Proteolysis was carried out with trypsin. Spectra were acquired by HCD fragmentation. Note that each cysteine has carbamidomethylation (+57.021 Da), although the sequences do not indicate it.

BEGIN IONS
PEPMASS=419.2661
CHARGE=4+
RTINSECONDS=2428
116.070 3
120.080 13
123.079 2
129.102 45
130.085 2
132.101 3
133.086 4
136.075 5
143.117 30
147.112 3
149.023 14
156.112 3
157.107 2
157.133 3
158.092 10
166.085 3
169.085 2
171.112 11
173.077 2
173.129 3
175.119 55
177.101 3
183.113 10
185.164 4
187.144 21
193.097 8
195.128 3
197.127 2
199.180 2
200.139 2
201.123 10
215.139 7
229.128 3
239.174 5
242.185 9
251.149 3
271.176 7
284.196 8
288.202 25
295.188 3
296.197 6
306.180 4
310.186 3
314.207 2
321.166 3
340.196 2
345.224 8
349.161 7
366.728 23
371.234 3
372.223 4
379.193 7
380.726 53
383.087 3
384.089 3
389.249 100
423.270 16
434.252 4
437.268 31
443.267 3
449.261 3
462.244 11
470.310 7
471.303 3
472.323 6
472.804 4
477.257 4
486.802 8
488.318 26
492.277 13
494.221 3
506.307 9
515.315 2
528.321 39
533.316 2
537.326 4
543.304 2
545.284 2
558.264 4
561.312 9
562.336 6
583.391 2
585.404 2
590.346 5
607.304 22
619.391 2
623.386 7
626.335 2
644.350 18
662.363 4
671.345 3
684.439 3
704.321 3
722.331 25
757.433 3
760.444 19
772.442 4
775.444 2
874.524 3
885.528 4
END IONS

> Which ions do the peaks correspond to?
y1 (175.119) | y2 (288.202) | y3 (389.249) | y3²⁺ (195.128) | y4 (488.318) | b2 (171.112) | b3 (284.196) | b7 (623.386) | b8 (760.444) | b8²⁺ (380.726) | b9²⁺ (437.268) | b10²⁺ (486.802) | b11²⁺ (537.326) | y1-H2O (157.107) | y1-NH3 (158.092) | y2-NH3 (271.176) | y3-NH3 (372.223) | y4-H2O (470.310) | y5-H2O (583.391) | y6-H2O (684.439) | b11-H2O²⁺ (528.321) | a2 (143.117) | VT-CO internal (173.129) | VT-H2O internal (183.113) | TL-CO internal (187.144) | TL-H2O internal (197.127) | VT internal (201.123) | TL internal (215.139) | LK internal (242.185) | HL internal (251.149) | LVT-H2O internal (296.197) | LVT internal (314.207) | KPGG internal (340.196) | PGGH internal (349.161) | PGGHL internal (462.244) | PGGHLV internal (561.312)

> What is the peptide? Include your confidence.
- GLLKPGGHLVTLVTLR (0.99)